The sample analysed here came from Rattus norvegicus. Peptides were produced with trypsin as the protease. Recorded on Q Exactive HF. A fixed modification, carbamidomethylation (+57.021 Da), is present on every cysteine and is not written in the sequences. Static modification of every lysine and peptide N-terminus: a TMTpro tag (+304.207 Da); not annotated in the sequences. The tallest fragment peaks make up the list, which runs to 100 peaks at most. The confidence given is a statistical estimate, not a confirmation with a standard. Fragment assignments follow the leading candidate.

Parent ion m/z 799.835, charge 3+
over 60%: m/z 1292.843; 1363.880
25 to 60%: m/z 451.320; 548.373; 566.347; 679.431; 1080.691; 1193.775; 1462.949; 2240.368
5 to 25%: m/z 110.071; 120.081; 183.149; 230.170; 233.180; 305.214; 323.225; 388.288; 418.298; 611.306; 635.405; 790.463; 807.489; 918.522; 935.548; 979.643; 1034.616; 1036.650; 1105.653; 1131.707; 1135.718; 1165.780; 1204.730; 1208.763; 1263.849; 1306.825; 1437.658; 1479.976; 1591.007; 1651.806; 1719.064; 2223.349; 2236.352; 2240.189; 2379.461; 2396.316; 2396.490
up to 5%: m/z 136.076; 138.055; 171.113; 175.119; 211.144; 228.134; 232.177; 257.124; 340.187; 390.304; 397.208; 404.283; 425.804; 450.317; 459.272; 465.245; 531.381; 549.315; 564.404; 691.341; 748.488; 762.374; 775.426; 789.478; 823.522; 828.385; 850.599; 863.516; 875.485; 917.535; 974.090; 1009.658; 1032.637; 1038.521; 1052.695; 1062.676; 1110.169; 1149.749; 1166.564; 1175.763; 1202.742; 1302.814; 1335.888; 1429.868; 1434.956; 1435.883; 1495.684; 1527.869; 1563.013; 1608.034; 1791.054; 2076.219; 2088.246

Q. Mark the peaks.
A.
451.320 y1
566.347 y2
679.431 y3
807.489 y4
935.548 y5
1034.616 y6
1105.653 y7
1204.730 y8
418.298 b1
850.599 b2
425.804 b2^2
979.643 b3
1080.691 b4
1193.775 b5
1292.843 b6
1363.880 b7
1462.949 b8
1591.007 b9
1719.064 b10
974.090 b12^2
549.315 y2-NH3
789.478 y4-H2O
790.463 y4-NH3
917.535 y5-H2O
918.522 y5-NH3
459.272 y5-H2O^2
1062.676 b4-H2O
1175.763 b5-H2O
390.304 a1
1052.695 a4
1165.780 a5
1335.888 a7
1434.956 a8
1563.013 a9
171.113 int(VA)
228.134 int(VQ)
257.124 int(QQ)
305.214 whole tag

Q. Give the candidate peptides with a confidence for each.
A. LKETLVAVQQLDK (almost certain)

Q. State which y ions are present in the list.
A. y1, y2, y3, y4, y5, y6, y7 and y8.

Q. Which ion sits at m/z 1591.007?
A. m/z 1591.007 corresponds to b9, i.e. the first 9 residues (LKETLVAVQ), charge 1+.

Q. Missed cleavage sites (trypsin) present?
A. 1 altogether: after K2.

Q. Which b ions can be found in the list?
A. b1, b2, b3, b4, b5, b6, b7, b8, b9, b10 and b12.